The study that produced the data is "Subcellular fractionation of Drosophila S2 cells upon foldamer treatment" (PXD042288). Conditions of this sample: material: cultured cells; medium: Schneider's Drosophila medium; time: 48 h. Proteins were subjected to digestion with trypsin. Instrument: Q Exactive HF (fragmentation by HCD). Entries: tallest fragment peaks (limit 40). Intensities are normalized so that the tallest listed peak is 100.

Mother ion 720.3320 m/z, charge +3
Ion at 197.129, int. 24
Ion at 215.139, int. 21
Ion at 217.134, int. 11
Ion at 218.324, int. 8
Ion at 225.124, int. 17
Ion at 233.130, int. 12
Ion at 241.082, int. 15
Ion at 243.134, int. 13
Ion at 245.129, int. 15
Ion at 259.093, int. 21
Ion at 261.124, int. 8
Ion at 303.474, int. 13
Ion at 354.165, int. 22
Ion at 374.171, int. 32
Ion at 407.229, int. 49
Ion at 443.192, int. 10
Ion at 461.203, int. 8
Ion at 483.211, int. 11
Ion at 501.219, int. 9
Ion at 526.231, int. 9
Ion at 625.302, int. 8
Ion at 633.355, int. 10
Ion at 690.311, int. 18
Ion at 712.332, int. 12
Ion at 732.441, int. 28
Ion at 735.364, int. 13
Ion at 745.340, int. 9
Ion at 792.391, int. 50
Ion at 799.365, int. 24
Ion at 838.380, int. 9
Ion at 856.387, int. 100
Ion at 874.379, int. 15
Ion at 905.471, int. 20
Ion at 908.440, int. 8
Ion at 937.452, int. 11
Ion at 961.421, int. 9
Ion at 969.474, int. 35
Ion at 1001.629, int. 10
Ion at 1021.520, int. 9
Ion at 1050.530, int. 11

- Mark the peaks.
  y3 (407.23) | y5 (625.30) | y6 (712.33) | y7 (799.37) | y8 (856.39) | y9 (969.47) | b2 (243.13) | b4 (501.22) | b6 (745.34) | b7 (874.38) | b8 (961.42) | y7-64 (735.36) | y8-64 (792.39) | y8-18 (838.38) | y9-64 (905.47) | b2-18 (225.12) | b3-18 (354.17) | b4-18 (483.21) | a2 (215.14) | internal PF-28 (217.13) | internal PY-28 (233.13) | internal EE-18 (241.08) | internal PF (245.13) | internal EE (259.09) | internal PY (261.12) | internal EPF (374.17) | internal PFES (461.20) | internal PFESTQ (690.31)

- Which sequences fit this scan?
  ELEEPFESTQIGSSAM[+15.9949]PYK
Certainty: high

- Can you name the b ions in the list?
  b2, b4, b6, b7 and b8.

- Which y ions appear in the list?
  y3, y5, y6, y7, y8 and y9.

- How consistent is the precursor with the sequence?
  That is an error of -1.6 ppm, since the calculated m/z is 720.3331.